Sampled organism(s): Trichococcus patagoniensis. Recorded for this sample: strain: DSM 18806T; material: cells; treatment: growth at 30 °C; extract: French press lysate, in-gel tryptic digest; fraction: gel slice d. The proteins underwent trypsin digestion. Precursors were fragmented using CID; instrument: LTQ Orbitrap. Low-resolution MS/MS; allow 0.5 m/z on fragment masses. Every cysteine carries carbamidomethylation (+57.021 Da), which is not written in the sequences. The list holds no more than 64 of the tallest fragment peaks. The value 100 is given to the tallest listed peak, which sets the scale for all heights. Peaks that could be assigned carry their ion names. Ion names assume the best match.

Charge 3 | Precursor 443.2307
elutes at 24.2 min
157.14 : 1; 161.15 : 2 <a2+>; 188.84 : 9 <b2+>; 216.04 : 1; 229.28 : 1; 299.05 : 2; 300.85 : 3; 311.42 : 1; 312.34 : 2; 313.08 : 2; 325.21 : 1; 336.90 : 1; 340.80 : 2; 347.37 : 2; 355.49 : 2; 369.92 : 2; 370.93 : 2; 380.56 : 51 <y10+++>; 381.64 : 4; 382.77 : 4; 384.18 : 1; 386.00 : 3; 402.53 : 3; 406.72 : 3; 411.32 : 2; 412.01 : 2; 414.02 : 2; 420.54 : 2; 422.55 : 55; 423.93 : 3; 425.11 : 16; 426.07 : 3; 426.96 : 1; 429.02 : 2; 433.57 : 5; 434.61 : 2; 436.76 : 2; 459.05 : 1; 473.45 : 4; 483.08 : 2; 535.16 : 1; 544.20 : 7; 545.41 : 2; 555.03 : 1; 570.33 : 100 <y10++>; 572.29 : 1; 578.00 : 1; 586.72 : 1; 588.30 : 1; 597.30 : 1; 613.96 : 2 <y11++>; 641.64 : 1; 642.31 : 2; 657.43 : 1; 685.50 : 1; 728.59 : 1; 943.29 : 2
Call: TSPVNGALEFHR
Estimated confidence: 0.98
Next best: -
Modifications: none | Chemical formula: C58H90N18O18 | Mass error: +1.7 ppm | From protein: Peptidoglycan hydrolase (C8U37_109147, A0A2T5IKN3) | Protein positions: 523-534 | Residues the ladder does not order: P3-R12